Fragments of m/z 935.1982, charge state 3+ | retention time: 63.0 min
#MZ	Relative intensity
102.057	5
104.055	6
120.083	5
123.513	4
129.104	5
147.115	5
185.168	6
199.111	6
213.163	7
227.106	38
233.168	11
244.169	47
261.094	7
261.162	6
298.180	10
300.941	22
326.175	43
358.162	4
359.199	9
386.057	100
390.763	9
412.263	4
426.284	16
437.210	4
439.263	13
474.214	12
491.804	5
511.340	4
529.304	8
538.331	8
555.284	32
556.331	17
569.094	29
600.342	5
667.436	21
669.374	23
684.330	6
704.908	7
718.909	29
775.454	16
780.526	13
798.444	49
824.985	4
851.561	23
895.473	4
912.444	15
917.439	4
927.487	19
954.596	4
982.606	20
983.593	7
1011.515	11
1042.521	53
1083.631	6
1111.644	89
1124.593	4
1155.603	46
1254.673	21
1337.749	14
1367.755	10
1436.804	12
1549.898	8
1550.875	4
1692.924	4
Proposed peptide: RVAIAGVLAMEPEVLVLDEPTAGLDPK
Reliability: 99%
Could also be: -
Molecular formula: C125H211N31O39S
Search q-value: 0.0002
Protein: Energy-coupling factor transporter ATP-binding protein EcfA2 (RAK27_12345, A0AAW9JVX3)
Residues: 153-179
Species: Carnobacterium maltaromaticum
Neutral mass: 2802.573 Da
Residues whose order the peaks leave open: R1-A5, G6-V7, P12-E13, P20-T21, G23-L24
Ion assignments: imm(E) (102.057), imm(M) (104.055), b(2)-NH3++ (120.083), y(1)-H2O+ (129.104), y(1)+ (147.115), internal VL-CO (185.168), internal PT (199.111), internal VL (213.163), internal EP (227.106), y(2)+ (244.169), internal ME (261.094), internal PEV (326.175), y(3)+ (359.199), b(8)++ (390.763), b(9)++ (426.284), internal PEVL (439.263), b(10)++ (491.804), b(5)+ (511.340), y(5)+ (529.304), internal PEVLV (538.331), internal PTAGLD (555.284), b(11)++ (556.331), y(6)+ (600.342), b(7)+ (667.436), b(13)++ (669.374), b(14)++ (718.909), b(15)++ (775.454), b(8)+ (780.526), y(8)+ (798.444), b(16)++ (824.985), b(9)+ (851.561), y(9)+ (927.487), b(10)+ (982.606), y(10)+ (1042.521), b(11)+ (1111.644), y(11)+ (1155.603), y(12)+ (1254.673), b(13)+ (1337.749), y(13)+ (1367.755), b(14)+ (1436.804), b(15)+ (1549.898), y(16)+ (1692.924)

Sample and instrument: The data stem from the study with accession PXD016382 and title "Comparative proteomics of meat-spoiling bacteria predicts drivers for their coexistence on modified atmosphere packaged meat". Sample details: material: bacterial cells; medium: meat simulation medium; time: exponential growth phase. Digest: trypsin. Instrument: Q Exactive HF-X; fragmentation: HCD.